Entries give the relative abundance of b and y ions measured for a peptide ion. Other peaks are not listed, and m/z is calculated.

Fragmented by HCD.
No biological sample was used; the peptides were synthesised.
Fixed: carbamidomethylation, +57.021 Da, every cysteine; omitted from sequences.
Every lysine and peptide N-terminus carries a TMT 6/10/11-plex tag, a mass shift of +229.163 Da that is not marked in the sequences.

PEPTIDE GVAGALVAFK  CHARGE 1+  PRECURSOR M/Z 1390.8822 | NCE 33
287.192	30	b1
376.276	450	y1
386.260	180	b2
457.297	170	b3
514.319	140	b4
523.344	410	y2
585.356	509	b5
594.381	569	y3
693.450	320	y4
698.440	899	b6
797.508	999	b7
806.534	180	y5
868.545	819	b8
877.571	70	y6
934.592	220	y7
1005.629	190	y8
1015.614	380	b9
1104.698	60	y9

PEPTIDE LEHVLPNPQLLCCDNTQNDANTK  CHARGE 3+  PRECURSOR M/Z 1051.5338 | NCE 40
305.182	190	b3 2+
343.254	140	b1
354.716	190	b4 2+
376.276	210	y1
411.258	110	b5 2+
459.784	20	b6 2+
472.297	470	b2
477.323	170	y2
516.806	130	b7 2+
565.332	50	b8 2+
591.366	150	y3
609.356	999	b3
629.361	50	b9 2+
662.403	240	y4
685.903	10	b10 2+
708.424	789	b4
777.430	90	y5
821.508	739	b5
891.473	120	y6
918.561	20	b6
1019.532	40	y7
1032.604	160	b7
1120.580	40	y8
1234.623	20	y9
1257.715	20	b9
1349.649	20	y10
1509.680	10	y11
1669.711	10	y12

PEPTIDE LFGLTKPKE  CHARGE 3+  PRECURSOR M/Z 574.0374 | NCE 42
343.254	999	b1
480.318	639	y4 2+
490.323	290	b2
505.318	310	y2
530.842	280	y5 2+
547.344	549	b3
559.871	100	b6 2+
587.384	100	y6 2+
602.371	400	y3
615.895	320	y7 2+
660.428	480	b4
689.429	519	y8 2+
761.476	490	b5
959.629	370	y4
1060.677	110	y5
1230.782	40	y7

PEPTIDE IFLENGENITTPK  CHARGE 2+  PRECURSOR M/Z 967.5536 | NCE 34
343.254	340	b1
376.276	110	y1
473.328	999	y2
490.323	260	b2
574.376	160	y3
603.407	160	b3
675.424	170	y4
732.449	160	b4
788.508	40	y5
846.492	80	b5
902.551	50	y6
903.514	50	b6
1031.593	10	y7
1032.556	80	b7
1088.615	40	y8
1146.599	90	b8
1202.658	40	y9
1259.683	60	b9
1331.700	30	y10
1360.731	30	b10
1444.785	40	y11
1461.779	30	b11
1591.853	20	y12